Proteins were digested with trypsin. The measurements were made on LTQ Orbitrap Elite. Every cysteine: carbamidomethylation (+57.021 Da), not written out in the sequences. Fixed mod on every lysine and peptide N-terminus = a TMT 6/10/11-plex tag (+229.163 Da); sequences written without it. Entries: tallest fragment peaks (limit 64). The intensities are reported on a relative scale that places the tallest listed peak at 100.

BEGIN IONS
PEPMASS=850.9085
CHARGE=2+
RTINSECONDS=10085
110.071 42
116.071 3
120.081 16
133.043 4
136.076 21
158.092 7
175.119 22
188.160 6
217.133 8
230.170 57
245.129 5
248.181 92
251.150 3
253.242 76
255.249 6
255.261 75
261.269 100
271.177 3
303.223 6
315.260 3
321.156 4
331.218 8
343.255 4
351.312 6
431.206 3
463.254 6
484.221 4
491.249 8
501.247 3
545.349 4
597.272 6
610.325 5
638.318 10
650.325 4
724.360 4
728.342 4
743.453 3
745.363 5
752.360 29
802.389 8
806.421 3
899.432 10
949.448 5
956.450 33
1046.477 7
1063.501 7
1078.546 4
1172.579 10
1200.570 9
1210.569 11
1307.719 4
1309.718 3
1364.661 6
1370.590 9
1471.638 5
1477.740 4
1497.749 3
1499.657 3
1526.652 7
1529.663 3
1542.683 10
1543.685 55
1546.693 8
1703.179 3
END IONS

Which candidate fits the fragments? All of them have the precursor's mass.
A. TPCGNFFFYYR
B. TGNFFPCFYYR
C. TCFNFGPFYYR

C, which is TCFNFGPFYYR. Matched b and y ions by option: 5 for A, 5 for B and 15 for C.

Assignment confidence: 99%
Annotation: imm F = 120.081 | imm C(cam) = 133.043 | imm Y = 136.076 | y1-NH3 = 158.092 | y1 = 175.119 | tag ion = 230.170 | a1 = 303.223 | y2-NH3 = 321.156 | b1 = 331.218 | a2 = 463.254 | y3-NH3 = 484.221 | b2 = 491.249 | y3 = 501.247 | y9-NH3²⁺ = 597.272 | a3 = 610.325 | b3 = 638.318 | y5-NH3 = 728.342 | y5 = 745.363 | b4 = 752.360 | y6 = 802.389 | b5 = 899.432 | y7 = 949.448 | b6 = 956.450 | y8-NH3 = 1046.477 | y8 = 1063.501 | a8 = 1172.579 | b8 = 1200.570 | y9 = 1210.569 | y10 = 1370.590